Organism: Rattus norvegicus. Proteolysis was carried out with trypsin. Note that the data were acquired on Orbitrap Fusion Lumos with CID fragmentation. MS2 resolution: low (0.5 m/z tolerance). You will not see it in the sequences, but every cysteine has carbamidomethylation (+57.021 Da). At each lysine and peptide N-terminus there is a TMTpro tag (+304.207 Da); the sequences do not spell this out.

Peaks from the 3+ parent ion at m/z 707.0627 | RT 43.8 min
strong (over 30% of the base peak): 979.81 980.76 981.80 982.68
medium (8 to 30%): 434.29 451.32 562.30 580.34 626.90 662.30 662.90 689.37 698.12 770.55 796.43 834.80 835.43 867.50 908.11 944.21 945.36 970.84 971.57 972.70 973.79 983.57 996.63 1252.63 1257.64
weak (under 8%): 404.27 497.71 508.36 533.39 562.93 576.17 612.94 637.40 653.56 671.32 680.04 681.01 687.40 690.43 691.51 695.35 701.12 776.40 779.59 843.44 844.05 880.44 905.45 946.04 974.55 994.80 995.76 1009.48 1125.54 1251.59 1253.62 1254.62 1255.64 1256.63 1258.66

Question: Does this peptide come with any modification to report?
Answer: Modifications to report: none.

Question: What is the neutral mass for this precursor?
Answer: That works out to 2118.166 Da: (m/z − 1.00728) × 3.

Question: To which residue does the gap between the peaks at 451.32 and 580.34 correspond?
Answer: Here the gap is 129.02, a match for glutamate (E) with its residue mass of 129.04.

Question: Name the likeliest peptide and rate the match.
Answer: EQKEEASEEK (prob. 0.99)

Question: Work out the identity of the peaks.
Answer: 451.32 = y1; 580.34 = y2; 796.43 = y4; 867.50 = y5; 996.63 = y6; 1125.54 = y7; 779.59 = y8++; 843.44 = y9++; 1252.63 = b5; 626.90 = b5++; 662.30 = b6++; 434.29 = b1 or y5++; 770.55 = b8++ or y8-H2O++; 1253.62 = b5 M+1

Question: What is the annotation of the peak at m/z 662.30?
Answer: m/z 662.30 is assigned as b6++, that is, the first 6 residues (EQKEEA), charge 2+.

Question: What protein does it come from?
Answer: Microtubule-associated protein 1A (Map1a, P34926), residues 1498 to 1507 (shared; other genes: 1).

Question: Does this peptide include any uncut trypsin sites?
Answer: Yes, 1; the enzyme did not cut after K3.

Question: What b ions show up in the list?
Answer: b5 and b6.